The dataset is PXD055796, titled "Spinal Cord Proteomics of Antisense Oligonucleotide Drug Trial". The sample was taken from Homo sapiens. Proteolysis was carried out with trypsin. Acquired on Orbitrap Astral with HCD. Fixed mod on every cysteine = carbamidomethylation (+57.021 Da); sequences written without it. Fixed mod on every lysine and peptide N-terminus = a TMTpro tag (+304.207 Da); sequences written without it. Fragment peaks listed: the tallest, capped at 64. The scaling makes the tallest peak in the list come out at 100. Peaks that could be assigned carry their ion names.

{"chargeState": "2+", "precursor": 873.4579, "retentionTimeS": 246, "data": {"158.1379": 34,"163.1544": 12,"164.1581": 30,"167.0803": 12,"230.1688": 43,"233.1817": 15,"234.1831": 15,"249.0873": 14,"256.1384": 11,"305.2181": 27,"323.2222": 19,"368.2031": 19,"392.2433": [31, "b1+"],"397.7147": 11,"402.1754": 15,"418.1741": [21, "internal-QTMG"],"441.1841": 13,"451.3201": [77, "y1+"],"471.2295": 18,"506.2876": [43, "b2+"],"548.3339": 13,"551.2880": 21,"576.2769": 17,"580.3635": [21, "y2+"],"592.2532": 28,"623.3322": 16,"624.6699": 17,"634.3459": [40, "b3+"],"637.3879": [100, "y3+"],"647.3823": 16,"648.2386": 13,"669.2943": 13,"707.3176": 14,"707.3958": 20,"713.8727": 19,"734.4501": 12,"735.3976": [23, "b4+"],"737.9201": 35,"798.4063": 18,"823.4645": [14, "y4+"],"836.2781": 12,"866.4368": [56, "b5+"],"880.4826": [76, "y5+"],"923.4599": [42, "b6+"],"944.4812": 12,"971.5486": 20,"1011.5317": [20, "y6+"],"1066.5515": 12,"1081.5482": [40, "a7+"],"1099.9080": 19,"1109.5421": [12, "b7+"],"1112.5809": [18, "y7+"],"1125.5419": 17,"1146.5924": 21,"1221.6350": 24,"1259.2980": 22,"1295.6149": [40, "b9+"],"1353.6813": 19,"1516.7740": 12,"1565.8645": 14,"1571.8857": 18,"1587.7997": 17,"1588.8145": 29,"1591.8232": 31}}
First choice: SNQTMGWGEK
Confidence: confident
Mods: only the fixed ones
Mass error: -2.9 ppm
Cleavages seen: 9 of 9